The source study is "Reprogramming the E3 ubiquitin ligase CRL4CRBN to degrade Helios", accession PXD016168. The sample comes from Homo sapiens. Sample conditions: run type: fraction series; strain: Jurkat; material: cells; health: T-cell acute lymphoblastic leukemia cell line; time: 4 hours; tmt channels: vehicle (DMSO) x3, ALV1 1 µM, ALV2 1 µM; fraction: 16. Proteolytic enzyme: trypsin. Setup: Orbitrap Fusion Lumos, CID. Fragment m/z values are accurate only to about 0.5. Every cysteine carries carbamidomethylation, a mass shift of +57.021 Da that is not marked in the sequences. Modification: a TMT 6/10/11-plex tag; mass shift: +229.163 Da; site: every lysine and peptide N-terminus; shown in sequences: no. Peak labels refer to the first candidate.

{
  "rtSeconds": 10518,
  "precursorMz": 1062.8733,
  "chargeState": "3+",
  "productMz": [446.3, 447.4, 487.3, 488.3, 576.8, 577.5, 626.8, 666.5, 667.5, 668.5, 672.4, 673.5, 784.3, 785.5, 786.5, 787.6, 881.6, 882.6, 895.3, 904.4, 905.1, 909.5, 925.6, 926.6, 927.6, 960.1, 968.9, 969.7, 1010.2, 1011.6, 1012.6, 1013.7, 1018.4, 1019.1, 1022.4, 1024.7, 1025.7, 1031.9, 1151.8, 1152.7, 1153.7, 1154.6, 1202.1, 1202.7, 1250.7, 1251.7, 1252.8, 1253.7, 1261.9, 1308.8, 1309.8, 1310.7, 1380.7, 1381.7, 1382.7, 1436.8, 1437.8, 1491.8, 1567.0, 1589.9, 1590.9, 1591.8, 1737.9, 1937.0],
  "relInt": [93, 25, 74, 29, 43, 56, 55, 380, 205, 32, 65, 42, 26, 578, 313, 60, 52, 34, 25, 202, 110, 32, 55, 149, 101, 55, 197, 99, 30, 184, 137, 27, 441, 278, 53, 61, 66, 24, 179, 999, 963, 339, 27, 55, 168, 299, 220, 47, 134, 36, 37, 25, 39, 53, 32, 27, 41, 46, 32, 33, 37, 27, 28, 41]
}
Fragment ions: 666.5 is y6, 926.6 is y8, 1152.7 is y10, 576.8 is y10^2, 1251.7 is y11, 1380.7 is y12, 446.3 is b2, 672.4 is b4, 785.5 is b5, 1011.6 is b7, 1308.8 is b10, 1436.8 is b11, 904.4 is b14^2, 968.9 is b15^2, 1018.4 is b16^2, 1309.8 is b21^2, 909.5 is y8-NH3, 447.4 is b2 isotope, 667.5 is y6 isotope, 786.5 is b5 isotope, 927.6 is y8 isotope, 1012.6 is b7 isotope, 1252.8 is y11 isotope
Hits:
1. SEPEIPEPSLQEQLEVPEPYPPAEPR (highly likely, 90%)
Calculated monoisotopic mass: 3185.5971 Da
Precursor error: +0.3 ppm
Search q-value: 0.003
Stretches of unproven order: S1-E2, P3-E4, P6-E7, P8-L10, E12-L14, P17-E18, P19-Y20, P22-R26